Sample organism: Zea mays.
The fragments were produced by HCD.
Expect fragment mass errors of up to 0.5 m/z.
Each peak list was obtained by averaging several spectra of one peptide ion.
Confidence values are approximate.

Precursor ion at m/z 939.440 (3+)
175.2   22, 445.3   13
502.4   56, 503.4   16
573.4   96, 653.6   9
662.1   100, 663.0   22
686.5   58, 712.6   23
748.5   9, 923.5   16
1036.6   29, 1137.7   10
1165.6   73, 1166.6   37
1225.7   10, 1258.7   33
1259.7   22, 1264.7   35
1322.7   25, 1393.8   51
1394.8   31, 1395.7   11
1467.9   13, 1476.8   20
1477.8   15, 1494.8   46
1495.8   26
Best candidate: FLDDREFLEVETPMM(+15.99)NM(+15.99)IAGGAAAR
Estimated probability: 0.40
Runners-up: FLDDREFLEVETPM(+15.99)M(+15.99)NMIAGGAAAR 0.30; FLDDREFLEVETPM(+15.99)MNM(+15.99)IAGGAAAR 0.25
Localization is not certain.
Marked peaks under the best match: y1 (175.2), y5 (445.3), y6 (502.4), y6 iso1 (503.4), y7 (573.4), y13-17^2 (653.6), y13^2 (662.1), y8 (686.5), y14^2 (712.6), b7 (923.5), b8 (1036.6), a9 (1137.7), b9 (1165.6), b9 iso1 (1166.6), y12 (1225.7), b10 (1264.7), y13 (1322.7), b11 (1393.8), b11 iso1 (1394.8), b12-18 (1476.8), b12-18 iso1 (1477.8), b12 (1494.8), b12 iso1 (1495.8)